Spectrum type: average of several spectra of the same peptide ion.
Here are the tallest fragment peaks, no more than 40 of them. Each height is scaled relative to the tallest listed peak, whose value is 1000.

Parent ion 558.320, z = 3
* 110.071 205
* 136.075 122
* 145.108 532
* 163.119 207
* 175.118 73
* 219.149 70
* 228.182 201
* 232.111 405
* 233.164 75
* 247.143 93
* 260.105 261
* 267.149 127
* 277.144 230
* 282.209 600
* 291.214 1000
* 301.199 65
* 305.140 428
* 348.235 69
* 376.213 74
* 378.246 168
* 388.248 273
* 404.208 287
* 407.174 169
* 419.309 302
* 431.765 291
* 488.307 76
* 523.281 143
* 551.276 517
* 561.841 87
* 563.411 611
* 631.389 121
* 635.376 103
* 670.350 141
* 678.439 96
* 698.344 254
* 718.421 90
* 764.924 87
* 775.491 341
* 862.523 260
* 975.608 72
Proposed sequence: [iTRAQ4plex]-C[Carbamidomethyl]VFFISPDK[iTRAQ4plex]K[iTRAQ4plex] [confident, 99%]
Molecular formula: C70[13C]9H125N16[15N]3O18S; Monoisotopic mass: 1671.9384 Da; Explained intensity: 71%
Peak labels: whole tag 145.108, int. VF-CO 219.149, int. VF 247.143, a1 277.144, y2 2+ 282.209, y1 291.214, b1 305.140, a2 376.213, y4 2+ 388.248, b2 404.208, y5 2+ 431.765, y6 2+ 488.307, a3 523.281, b3 551.276, y7 2+ 561.841, y2 563.411, y8 2+ 635.376, a4 670.350, y3 678.439, b4 698.344, y4 775.491, y5 862.523, y6 975.608

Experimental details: Taxonomy: Plasmodium falciparum. Fragmentation used: HCD.